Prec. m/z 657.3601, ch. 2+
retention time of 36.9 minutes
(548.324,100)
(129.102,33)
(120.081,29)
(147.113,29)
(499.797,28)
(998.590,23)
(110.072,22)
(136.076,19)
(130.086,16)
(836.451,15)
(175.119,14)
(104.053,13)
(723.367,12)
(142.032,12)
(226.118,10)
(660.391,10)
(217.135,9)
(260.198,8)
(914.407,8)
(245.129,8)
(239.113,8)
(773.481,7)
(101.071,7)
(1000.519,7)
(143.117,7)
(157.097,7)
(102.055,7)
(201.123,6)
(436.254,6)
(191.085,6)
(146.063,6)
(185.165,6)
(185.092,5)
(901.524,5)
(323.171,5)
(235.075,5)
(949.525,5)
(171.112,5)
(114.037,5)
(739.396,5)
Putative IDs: {"M[Oxidation]APPQISAEILK": "99%"}
Mods: oxidation on M1
Elemental formula: C58H100N14O18S
Theoretical neutral mass: 1312.7061 Da
Precursor mass error: -0.3 ppm
Intensity explained: 59%
Bonds covered: 7 of 11
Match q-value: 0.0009
Residues the ladder does not order: M1-A2, S7-I10
Assigned peaks: 548.324: y10 2+, 129.102: y1-H2O, 147.113: y1, 499.797: y9 2+, 998.590: y9, 130.086: y1-NH3, 104.053: imm M, 226.118: internal PQ, 660.391: y6, 260.198: y2, 773.481: y7, 101.071: imm Q, 102.055: imm E, 201.123: internal IS, 436.254: internal PPQI, 191.085: a2, 901.524: y8, 323.171: internal PPQ

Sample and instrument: The digesting enzyme was trypsin. The experiment used Q Exactive as its mass spectrometer.